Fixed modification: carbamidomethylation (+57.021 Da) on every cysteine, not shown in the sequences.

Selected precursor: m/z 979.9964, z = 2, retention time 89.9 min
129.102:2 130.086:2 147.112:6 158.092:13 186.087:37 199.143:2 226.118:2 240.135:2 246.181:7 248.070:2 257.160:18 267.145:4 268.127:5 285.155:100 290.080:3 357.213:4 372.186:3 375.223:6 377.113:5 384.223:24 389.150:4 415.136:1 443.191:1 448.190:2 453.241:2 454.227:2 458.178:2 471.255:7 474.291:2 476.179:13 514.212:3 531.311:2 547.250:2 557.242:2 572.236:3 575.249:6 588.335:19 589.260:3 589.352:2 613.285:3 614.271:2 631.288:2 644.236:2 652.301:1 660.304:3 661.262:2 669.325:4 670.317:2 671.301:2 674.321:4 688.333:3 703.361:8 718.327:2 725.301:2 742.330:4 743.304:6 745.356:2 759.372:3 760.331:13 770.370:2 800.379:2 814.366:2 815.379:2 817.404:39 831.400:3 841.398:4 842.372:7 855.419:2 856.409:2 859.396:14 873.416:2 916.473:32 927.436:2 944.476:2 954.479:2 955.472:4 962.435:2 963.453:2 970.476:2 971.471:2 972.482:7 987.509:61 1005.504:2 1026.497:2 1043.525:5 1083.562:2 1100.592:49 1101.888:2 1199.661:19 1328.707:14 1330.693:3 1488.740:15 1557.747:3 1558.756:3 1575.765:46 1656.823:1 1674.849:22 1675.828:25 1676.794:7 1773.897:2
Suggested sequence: NAVVSCEVIAVNDGGVEVK
Probability correct: 99%
Modifications: only the fixed ones
Chemical formula: C82H139N23O30S
Monoisotopic mass: 1957.9779 Da
Precursor mass error: +0.2 ppm
Bond coverage: 17 of 18
Order taken from the database: N1-A2
Identified fragments: y1-H2O 129.102; y1-NH3 130.086; y1 147.112; a2 158.092; b2 186.087; internal-VV 199.143; y2 246.181; internal-SC 248.070; a3 257.160; b3-H2O 267.145; b3-NH3 268.127; b3 285.155; internal-CE 290.080; y3-H2O 357.213; y3 375.223; internal-SCE 377.113; b4 384.223; internal-CEV 389.150; b5-H2O 453.241; b5-NH3 454.227; b5 471.255; y4 474.291; internal-VSCE 476.179; y5 531.311; y6 588.335; b6 631.288; y7 703.361; b7-NH3 743.304; b7 760.331; y8-NH3 800.379; y8 817.404; a8 831.400; b8-NH3 842.372; b8 859.396; y9 916.473; b9-H2O 954.479; y10-NH3 970.476; y10-NH3 isotope 971.471; b9 972.482; y10 987.509; b10-NH3 1026.497; b10 1043.525; y11-NH3 1083.562; y11 1100.592; y12 1199.661; y13 1328.707; y14 1488.740; y15-H2O 1557.747; y15-H2O isotope 1558.756; y15 1575.765; y16-H2O 1656.823; y17 1773.897

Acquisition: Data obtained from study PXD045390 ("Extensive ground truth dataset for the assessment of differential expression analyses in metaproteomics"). The sample was digested using trypsin. Spectra from Orbitrap Exploris 480, fragmentation method HCD.